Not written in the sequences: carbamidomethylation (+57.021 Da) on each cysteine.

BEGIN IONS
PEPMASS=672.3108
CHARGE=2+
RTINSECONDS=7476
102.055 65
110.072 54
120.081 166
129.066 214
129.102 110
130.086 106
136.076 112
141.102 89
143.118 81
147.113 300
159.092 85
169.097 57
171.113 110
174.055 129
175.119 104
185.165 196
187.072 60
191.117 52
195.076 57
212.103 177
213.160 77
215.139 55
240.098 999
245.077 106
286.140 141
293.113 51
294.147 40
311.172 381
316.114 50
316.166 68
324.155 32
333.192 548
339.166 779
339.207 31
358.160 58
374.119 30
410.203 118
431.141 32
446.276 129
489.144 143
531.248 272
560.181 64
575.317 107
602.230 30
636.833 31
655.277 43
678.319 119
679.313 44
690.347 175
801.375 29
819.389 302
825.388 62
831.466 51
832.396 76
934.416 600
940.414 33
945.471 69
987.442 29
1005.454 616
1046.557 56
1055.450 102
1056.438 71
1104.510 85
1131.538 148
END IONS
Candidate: (-17.03)-QQVADEDEIWK
Assignment confidence: 99%
Lower-ranked matches: n/a
Precursor error: +2.2 ppm; Bond coverage: 9 of 10; From protein: Protein PRRC2C (PRRC2C, Q9Y520); Observed mass: 1342.607 Da
Fragment matches:
- Imm-E, 102.055
- y1-H2O, 129.102
- y1-NH3, 130.086
- internal VA-CO, 143.118
- y1, 147.113
- Imm-W, 159.092
- internal VA, 171.113
- internal AD, 187.072
- a2, 212.103
- b2, 240.098
- internal DE, 245.077
- internal VAD, 286.140
- a3, 311.172
- internal ADE, 316.114
- y2-NH3, 316.166
- y2, 333.192
- b3, 339.166
- internal DEI, 358.160
- internal EDE, 374.119
- b4, 410.203
- internal ADED, 431.141
- y3, 446.276
- internal DEDE, 489.144
- y4, 575.317
- y5, 690.347
- y6-H2O, 801.375
- y6, 819.389
- y7, 934.416
- y8-H2O, 987.442
- y8, 1005.454

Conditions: Sample species: Homo sapiens. Conditions of this sample: strain: MCF7; material: cell line. Proteins were digested with trypsin. Which fragmentation method? HCD.